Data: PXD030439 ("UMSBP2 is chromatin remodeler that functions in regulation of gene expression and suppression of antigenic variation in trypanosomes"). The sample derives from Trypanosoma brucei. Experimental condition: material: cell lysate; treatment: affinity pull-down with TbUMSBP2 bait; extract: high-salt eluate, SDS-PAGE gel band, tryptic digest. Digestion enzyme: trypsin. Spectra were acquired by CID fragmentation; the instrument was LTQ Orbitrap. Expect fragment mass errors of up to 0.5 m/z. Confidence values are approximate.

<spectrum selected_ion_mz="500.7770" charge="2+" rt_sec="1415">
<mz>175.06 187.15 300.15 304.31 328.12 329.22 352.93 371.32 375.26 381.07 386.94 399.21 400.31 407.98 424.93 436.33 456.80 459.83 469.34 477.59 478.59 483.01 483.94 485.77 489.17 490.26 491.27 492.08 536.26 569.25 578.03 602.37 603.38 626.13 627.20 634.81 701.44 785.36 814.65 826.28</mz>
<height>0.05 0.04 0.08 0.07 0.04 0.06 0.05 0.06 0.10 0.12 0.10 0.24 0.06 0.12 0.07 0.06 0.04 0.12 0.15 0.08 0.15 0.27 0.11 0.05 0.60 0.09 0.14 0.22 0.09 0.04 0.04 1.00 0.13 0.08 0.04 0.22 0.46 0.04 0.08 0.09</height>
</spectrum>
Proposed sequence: ADIVINAER (0.99)
Elemental formula: C42H73N13O15; Theoretical neutral mass: 999.5349 Da; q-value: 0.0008; Protein match: aspartate carbamoyltransferase (Tb05.6E7.770, Q57U84)
Peaks accounted for: 175.06 -> y1 +R | 304.31 -> y2 +E | 375.26 -> y3 +A | 489.17 -> y4 +N | 602.37 -> y5 +I | 701.44 -> y6 +V | 814.65 -> y7 +I | 407.98 -> y7²⁺ | 187.15 -> b2 +AD | 300.15 -> b3 +I | 399.21 -> b4 +V | 826.28 -> b8 | 371.32 -> a4 | 492.08 -> precursor-H2O²⁺ | 400.31 -> b4+i | 490.26 -> y4+i | 603.38 -> y5+i